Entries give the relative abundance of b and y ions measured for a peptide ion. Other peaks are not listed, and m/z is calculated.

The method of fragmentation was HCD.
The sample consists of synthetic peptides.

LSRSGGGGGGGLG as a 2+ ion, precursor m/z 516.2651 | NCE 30
918.439 [3.0] <y12>
843.407 [100.0] <b11>
831.407 [2.0] <y11>
786.385 [10.0] <b10>
729.364 [6.0] <b9>
672.342 [4.0] <b8>
615.321 [3.0] <b7>
558.299 [2.0] <b6>
501.278 [1.0] <b5>
478.749 [5.0] <b12^2>
422.207 [24.0] <b11^2>
393.696 [11.0] <b10^2>
365.186 [2.0] <b9^2>
357.224 [2.0] <b3>
303.166 [1.0] <y4>
246.145 [2.0] <y3>
189.123 [12.0] <y2>

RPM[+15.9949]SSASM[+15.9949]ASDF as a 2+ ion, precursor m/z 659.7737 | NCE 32
1153.461 [37.4] <b11>
1038.434 [43.4] <b10>
951.402 [60.3] <b9>
880.365 [100.0] <b8>
733.330 [86.8] <b7>
646.298 [97.6] <b6>
575.261 [20.5] <b5>
519.721 [13.3] <b10^2>
488.229 [10.8] <b4>
476.205 [37.4] <b9^2>
440.686 [42.2] <b8^2>
439.182 [8.4] <y4>
368.145 [14.5] <y3>
367.169 [10.8] <b7^2>
323.652 [7.2] <b6^2>
281.113 [89.2] <y2>
254.161 [7.2] <b2>
166.086 [92.8] <y1>

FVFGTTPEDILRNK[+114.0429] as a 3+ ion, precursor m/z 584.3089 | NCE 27
1199.638 [3.0] <y9>
1098.590 [51.0] <y8>
1001.537 [4.0] <y7>
994.452 [4.0] <b9>
872.495 [13.0] <y6>
802.426 [4.0] <y13^2>
757.468 [8.0] <y5>
752.891 [100.0] <y12^2>
679.357 [21.0] <y11^2>
653.329 [4.0] <b6>
650.846 [7.0] <y10^2>
644.384 [21.0] <y4>
600.323 [20.0] <y9^2>
552.282 [2.0] <b5>
549.799 [50.0] <y8^2>
531.300 [15.0] <y3>
394.213 [3.0] <b3>
375.199 [5.0] <y2>
261.156 [9.0] <y1>
247.144 [53.0] <b2>

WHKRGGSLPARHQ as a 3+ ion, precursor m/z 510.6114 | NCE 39
922.485 [13.0] <y9>
809.417 [4.0] <b7>
808.442 [2.0] <y7>
722.385 [3.0] <b6>
721.410 [3.0] <y6>
672.374 [49.0] <y12^2>
608.326 [100.0] <y5>
603.844 [43.0] <y11^2>
539.797 [12.0] <y10^2>
511.274 [44.0] <y4>
461.754 [3.0] <b8^2>
440.236 [6.0] <y3>
405.212 [3.0] <b7^2>
324.146 [21.0] <b2>
304.667 [27.0] <y5^2>
284.135 [17.0] <y2>
147.076 [15.0] <y1>

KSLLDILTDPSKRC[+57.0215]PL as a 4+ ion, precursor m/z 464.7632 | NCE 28
857.466 [7.0] <y7>
783.497 [2.0] <b7>
760.413 [2.0] <y6>
707.872 [6.0] <y12^2>
673.381 [1.0] <y5>
670.413 [38.0] <b6>
650.358 [11.0] <y11^2>
593.816 [83.0] <y10^2>
557.329 [53.0] <b5>
545.286 [2.0] <y4>
537.274 [100.0] <y9^2>
486.750 [16.0] <y8^2>
442.302 [9.0] <b4>
433.908 [1.0] <y11^3>
429.237 [75.0] <y7^2>
396.213 [3.0] <y10^3>
329.218 [7.0] <b3>
279.168 [2.0] <b5^2>
229.155 [3.0] <y2>
132.102 [4.0] <y1>